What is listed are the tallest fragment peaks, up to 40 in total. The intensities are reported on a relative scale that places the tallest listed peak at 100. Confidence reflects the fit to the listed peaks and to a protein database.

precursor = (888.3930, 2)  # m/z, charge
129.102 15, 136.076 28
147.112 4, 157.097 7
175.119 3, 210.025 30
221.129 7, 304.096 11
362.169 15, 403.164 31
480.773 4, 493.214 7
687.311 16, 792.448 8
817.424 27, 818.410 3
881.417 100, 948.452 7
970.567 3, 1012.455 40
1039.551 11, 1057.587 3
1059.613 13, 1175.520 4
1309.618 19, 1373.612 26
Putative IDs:
1. VGMDPTYMPFQM(+15.99)TNK, probability 0.90
Formula: C77H118N18O24S3
Precursor error: -0.8 ppm
Cleavages seen: 6 of 14
Protein match: Amino acid ABC transporter, periplasmic amino acid-binding protein (PP_5024, Q88D05)
Taxon: Pseudomonas putida
Fragment matches:
- 129.102: a2
- 136.076: immonium Y
- 147.112: y1
- 157.097: b2
- 304.096: internal-GMD
- 362.169: internal-PTY
- 403.164: b4
- 493.214: internal-PTYM
- 687.311: y11^2
- 817.424: y7-CH4SO
- 881.417: y7
- 1012.455: y8
- 1175.520: y9
- 1309.618: y11-CH4SO
- 1373.612: y11

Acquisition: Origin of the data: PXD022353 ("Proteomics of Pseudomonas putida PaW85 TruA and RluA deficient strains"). Source species: Pseudomonas putida KT2440. Conditions of this sample: strain: PaW85 (KT2440 isogenic); material: whole cells; genotype: rluA deletion; medium: M9 glucose + casamino acids; time: mid-log phase. Enzyme used for proteolysis: trypsin. The measurements were made on LTQ Orbitrap XL.